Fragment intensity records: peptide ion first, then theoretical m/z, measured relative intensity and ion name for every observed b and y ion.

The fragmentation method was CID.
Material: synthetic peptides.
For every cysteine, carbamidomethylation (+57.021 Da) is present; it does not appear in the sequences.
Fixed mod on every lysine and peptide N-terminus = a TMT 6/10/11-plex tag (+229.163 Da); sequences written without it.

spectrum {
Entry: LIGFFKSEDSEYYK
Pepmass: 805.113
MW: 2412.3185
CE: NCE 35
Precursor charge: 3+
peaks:
343.254 = 100 = b1
376.276 = 50 = y1
456.338 = 70 = b2
513.360 = 30 = b3
539.339 = 70 = y2
582.881 = 70 = b6++
626.397 = 40 = b7++
660.428 = 50 = b4
690.918 = 130 = b8++
702.402 = 130 = y3
748.432 = 999 = b9++
791.948 = 30 = b10++
831.445 = 30 = y4
856.469 = 170 = b11++
877.456 = 70 = y10++
918.477 = 470 = y5
938.001 = 120 = b12++
950.990 = 50 = y11++
979.501 = 290 = y12++
1019.532 = 70 = b13++
1033.504 = 70 = y6
1036.043 = 330 = y13++
1162.547 = 20 = y7
1249.579 = 60 = y8
1495.856 = 20 = b9
}

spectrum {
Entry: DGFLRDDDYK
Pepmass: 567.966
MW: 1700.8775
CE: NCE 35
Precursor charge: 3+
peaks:
345.197 = 100 = b1
376.276 = 100 = y1
402.219 = 10 = b2
409.740 = 60 = b5++
467.253 = 120 = b6++
524.767 = 500 = b7++
539.339 = 709 = y2
549.287 = 110 = b3
582.280 = 999 = b8++
650.840 = 10 = y8++
654.366 = 250 = y3
662.371 = 80 = b4
663.812 = 60 = b9++
679.351 = 290 = y9++
769.393 = 70 = y4
884.420 = 50 = y5
1163.553 = 10 = b8
}

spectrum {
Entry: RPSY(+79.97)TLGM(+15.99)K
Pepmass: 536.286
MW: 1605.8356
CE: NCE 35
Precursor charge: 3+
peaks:
193.639 = 30 = b1++
242.166 = 10 = b2++
262.159 = 20 = y2++
285.682 = 50 = b3++
290.670 = 50 = y3++
347.212 = 30 = y4++
376.276 = 350 = y1
386.271 = 170 = b1
407.197 = 180 = b4++
457.720 = 480 = b5++
514.262 = 999 = b6++
519.251 = 140 = y6++
523.311 = 110 = y2
542.773 = 160 = b7++
562.767 = 70 = y7++
580.333 = 450 = y3
611.293 = 110 = y8++
616.291 = 140 = b8++
693.417 = 210 = y4
794.464 = 40 = y5
813.386 = 20 = b4
914.433 = 60 = b5
1027.517 = 40 = b6
1084.539 = 20 = b7
1221.579 = 10 = y8
}

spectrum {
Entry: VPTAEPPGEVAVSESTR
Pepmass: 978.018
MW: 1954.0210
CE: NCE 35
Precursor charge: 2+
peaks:
329.239 = 290 = b1
363.199 = 30 = y3
527.339 = 30 = b3
579.273 = 40 = y5
598.376 = 80 = b4
614.812 = 130 = y12++
678.342 = 20 = y6
727.419 = 559 = b5
749.379 = 40 = y7
824.472 = 20 = b6
848.447 = 80 = y8
1034.511 = 40 = y10
1107.588 = 40 = b9
1131.564 = 80 = y11
1206.657 = 20 = b10
1228.617 = 999 = y12
1277.694 = 20 = b11
1357.659 = 80 = y13
1376.762 = 40 = b12
1428.697 = 40 = y14
1529.744 = 20 = y15
1592.837 = 30 = b14
1626.797 = 989 = y16
1780.917 = 10 = b16
}

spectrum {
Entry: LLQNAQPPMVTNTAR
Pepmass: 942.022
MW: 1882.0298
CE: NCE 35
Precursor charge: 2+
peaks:
343.254 = 100 = b1
456.338 = 110 = b2
461.247 = 10 = y4
562.294 = 50 = y5
584.397 = 130 = b3
661.363 = 40 = y6
698.440 = 140 = b4
769.477 = 200 = b5
770.899 = 50 = y14++
792.403 = 10 = y7
889.456 = 70 = y8
897.536 = 829 = b6
986.509 = 999 = y9
994.588 = 20 = b7
1114.567 = 130 = y10
1185.604 = 130 = y11
1222.682 = 30 = b9
1299.647 = 150 = y12
1321.750 = 40 = b10
1422.798 = 10 = b11
1427.706 = 110 = y13
1536.841 = 10 = b12
1540.790 = 120 = y14
1637.888 = 10 = b13
1708.925 = 30 = b14
}

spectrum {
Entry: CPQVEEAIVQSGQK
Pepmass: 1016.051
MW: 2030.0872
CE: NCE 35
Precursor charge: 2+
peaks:
376.276 = 305 = y1
390.201 = 444 = b1
487.254 = 28 = b2
504.334 = 111 = y2
561.356 = 166 = y3
615.312 = 166 = b3
648.388 = 389 = y4
659.364 = 55 = y10++
708.898 = 55 = y11++
714.381 = 278 = b4
772.928 = 28 = y12++
776.446 = 361 = y5
821.454 = 111 = y13++
843.423 = 389 = b5
875.515 = 805 = y6
972.466 = 721 = b6
988.599 = 333 = y7
1043.503 = 389 = b7
1059.636 = 278 = y8
1156.587 = 666 = b8
1188.679 = 416 = y9
1255.655 = 444 = b9
1317.721 = 444 = y10
1383.714 = 222 = b10
1416.790 = 166 = y11
1470.746 = 55 = b11
1527.767 = 83 = b12
1544.848 = 55 = y12
1641.901 = 999 = y13
1655.826 = 194 = b13
}

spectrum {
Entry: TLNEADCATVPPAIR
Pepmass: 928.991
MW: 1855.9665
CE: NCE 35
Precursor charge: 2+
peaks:
331.218 = 70 = b1
359.240 = 20 = y3
377.235 = 10 = y7++
444.302 = 80 = b2
456.293 = 50 = y4
553.346 = 999 = y5
558.345 = 110 = b3
652.414 = 110 = y6
687.387 = 210 = b4
753.462 = 110 = y7
758.425 = 110 = b5
763.885 = 20 = y14++
824.499 = 90 = y8
873.452 = 829 = b6
984.530 = 919 = y9
1033.482 = 80 = b7
1099.556 = 140 = y10
1104.519 = 130 = b8
1170.594 = 290 = y11
1205.567 = 260 = b9
1299.636 = 90 = y12
1304.635 = 699 = b10
1401.688 = 10 = b11
1413.679 = 210 = y13
1498.741 = 20 = b12
1526.763 = 150 = y14
1569.778 = 10 = b13
1682.862 = 50 = b14
}

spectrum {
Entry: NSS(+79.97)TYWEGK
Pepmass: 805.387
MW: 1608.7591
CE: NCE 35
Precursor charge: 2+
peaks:
344.213 = 180 = b1
374.713 = 30 = y4++
376.276 = 250 = y1
431.245 = 130 = b2
433.297 = 589 = y2
456.245 = 10 = y5++
562.340 = 260 = y3
598.244 = 30 = b3
633.784 = 40 = y8++
699.291 = 30 = b4
748.419 = 999 = y4
862.355 = 80 = b5
911.482 = 290 = y5
1012.530 = 629 = y6
1048.434 = 90 = b6
1177.476 = 290 = b7
1179.528 = 50 = y7
1234.498 = 90 = b8
1266.561 = 60 = y8
}

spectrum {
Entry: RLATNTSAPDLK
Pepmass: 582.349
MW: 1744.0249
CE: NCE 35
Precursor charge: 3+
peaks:
351.223 = 370 = y4++
376.276 = 310 = y1
386.271 = 50 = b1
393.245 = 50 = b5++
430.258 = 20 = y6++
443.769 = 100 = b6++
487.285 = 440 = b7++
489.360 = 719 = y2
499.355 = 90 = b2
522.804 = 989 = b8++
537.803 = 20 = y8++
570.393 = 130 = b3
571.330 = 220 = b9++
604.387 = 270 = y3
628.843 = 549 = b10++
671.440 = 20 = b4
685.385 = 110 = b11++
701.440 = 999 = y4
772.477 = 120 = y5
785.483 = 30 = b5
859.509 = 70 = y6
886.531 = 20 = b6
960.556 = 10 = y7
973.563 = 50 = b7
1044.600 = 290 = b8
}

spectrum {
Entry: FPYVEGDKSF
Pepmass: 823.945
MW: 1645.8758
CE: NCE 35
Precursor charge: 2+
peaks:
377.239 = 390 = b1
474.291 = 30 = b2
610.376 = 609 = y3
635.829 = 70 = y9++
637.355 = 80 = b3
697.890 = 130 = b8++
725.403 = 20 = y4
736.423 = 110 = b4
741.406 = 160 = b9++
782.425 = 230 = y5
865.466 = 140 = b5
911.467 = 180 = y6
922.487 = 20 = b6
1010.536 = 110 = y7
1037.514 = 559 = b7
1173.599 = 50 = y8
1270.652 = 999 = y9
}

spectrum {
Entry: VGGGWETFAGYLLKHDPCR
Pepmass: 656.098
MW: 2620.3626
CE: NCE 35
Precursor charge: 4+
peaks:
329.239 = 40 = b1
335.150 = 10 = y2
342.648 = 40 = y5++
385.548 = 30 = y7+++
386.260 = 30 = b2
423.243 = 20 = y8+++
432.202 = 440 = y3
443.282 = 40 = b3
477.597 = 70 = y9+++
496.605 = 110 = y10+++
500.303 = 160 = b4
520.284 = 130 = y11+++
521.277 = 160 = y6++
547.229 = 110 = y4
569.306 = 190 = y12+++
577.819 = 250 = y7++
602.989 = 160 = y13+++
634.361 = 270 = y8++
684.288 = 120 = y5
686.382 = 200 = b5
692.387 = 70 = b15+++
708.030 = 20 = y15+++
715.892 = 200 = y9++
727.037 = 20 = y16+++
744.403 = 999 = y10++
746.044 = 40 = y17+++
763.081 = 30 = b17+++
765.051 = 30 = y18+++
779.922 = 759 = y11++
815.425 = 210 = b6
816.424 = 140 = b18+++
853.456 = 250 = y12++
903.980 = 80 = y13++
916.473 = 150 = b7
968.501 = 30 = y14++
969.548 = 60 = b14++
1063.541 = 30 = b8
1134.578 = 20 = b9
1191.600 = 30 = b10
}

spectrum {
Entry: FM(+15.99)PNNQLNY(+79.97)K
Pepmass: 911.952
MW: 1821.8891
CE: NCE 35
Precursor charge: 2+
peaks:
376.276 = 220 = y1
377.239 = 390 = b1
487.749 = 70 = y5++
524.274 = 539 = b2
601.792 = 20 = y7++
619.305 = 120 = y2
621.327 = 30 = b3
650.318 = 50 = y8++
723.836 = 50 = y9++
733.348 = 230 = y3
735.370 = 90 = b4
846.432 = 310 = y4
849.413 = 270 = b5
974.491 = 20 = y5
977.471 = 110 = b6
1088.534 = 160 = y6
1090.555 = 140 = b7
1202.577 = 170 = y7
1204.598 = 80 = b8
1299.630 = 999 = y8
1446.665 = 80 = y9
1447.628 = 130 = b9
}

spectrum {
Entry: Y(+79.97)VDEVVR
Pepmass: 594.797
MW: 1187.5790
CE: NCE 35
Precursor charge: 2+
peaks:
175.119 = 70 = y1
274.187 = 90 = y2
373.256 = 200 = y3
473.200 = 50 = b1
502.298 = 919 = y4
572.268 = 80 = b2
617.325 = 20 = y5
687.295 = 999 = b3
716.394 = 40 = y6
816.338 = 280 = b4
915.406 = 260 = b5
1014.475 = 260 = b6
}